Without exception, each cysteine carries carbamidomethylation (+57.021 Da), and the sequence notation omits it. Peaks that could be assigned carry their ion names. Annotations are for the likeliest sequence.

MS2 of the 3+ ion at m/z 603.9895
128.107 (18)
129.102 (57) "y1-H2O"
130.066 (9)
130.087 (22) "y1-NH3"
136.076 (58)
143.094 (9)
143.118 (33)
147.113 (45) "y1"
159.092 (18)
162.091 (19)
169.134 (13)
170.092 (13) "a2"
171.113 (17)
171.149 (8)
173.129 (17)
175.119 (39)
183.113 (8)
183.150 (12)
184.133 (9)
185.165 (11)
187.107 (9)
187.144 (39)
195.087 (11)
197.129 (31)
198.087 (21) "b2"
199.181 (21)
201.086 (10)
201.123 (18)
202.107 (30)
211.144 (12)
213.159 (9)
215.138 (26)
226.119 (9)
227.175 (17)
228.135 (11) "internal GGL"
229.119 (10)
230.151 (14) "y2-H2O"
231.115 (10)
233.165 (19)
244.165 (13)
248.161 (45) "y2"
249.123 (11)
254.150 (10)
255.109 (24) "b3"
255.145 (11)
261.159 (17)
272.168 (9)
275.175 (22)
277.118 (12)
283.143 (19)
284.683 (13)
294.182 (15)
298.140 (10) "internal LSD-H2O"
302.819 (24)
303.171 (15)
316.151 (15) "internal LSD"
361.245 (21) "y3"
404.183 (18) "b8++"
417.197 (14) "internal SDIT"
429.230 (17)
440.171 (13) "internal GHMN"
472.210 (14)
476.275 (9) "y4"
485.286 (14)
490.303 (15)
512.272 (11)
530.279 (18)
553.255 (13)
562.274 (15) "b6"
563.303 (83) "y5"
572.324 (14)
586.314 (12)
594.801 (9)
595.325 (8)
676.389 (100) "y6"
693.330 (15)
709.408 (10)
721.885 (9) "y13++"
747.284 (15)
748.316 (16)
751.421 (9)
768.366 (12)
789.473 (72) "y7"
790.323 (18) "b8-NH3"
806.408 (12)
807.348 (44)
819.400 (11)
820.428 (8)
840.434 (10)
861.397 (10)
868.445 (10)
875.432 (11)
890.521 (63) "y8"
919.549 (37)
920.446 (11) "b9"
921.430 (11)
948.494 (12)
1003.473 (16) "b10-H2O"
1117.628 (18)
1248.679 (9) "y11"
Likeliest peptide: (+26.02)-NGGLGHMNITLLSDITK
Probability: 0.85
Modifications: an acetaldehyde adduct on the N-terminus
Monoisotopic mass: 1808.9455 Da
Share of listed intensity explained: 38%
Backbone bonds with an ion: 13 of 16
Observed mass: 1808.947 Da

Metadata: organism=Mus musculus. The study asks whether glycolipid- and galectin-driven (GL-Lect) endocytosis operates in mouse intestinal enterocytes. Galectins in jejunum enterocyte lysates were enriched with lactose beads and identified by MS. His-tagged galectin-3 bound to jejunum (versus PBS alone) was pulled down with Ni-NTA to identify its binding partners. The sample: strain: C57BL/6; material: jejunum enterocytes. Protease used: trypsin. Ion dissociation was performed by HCD.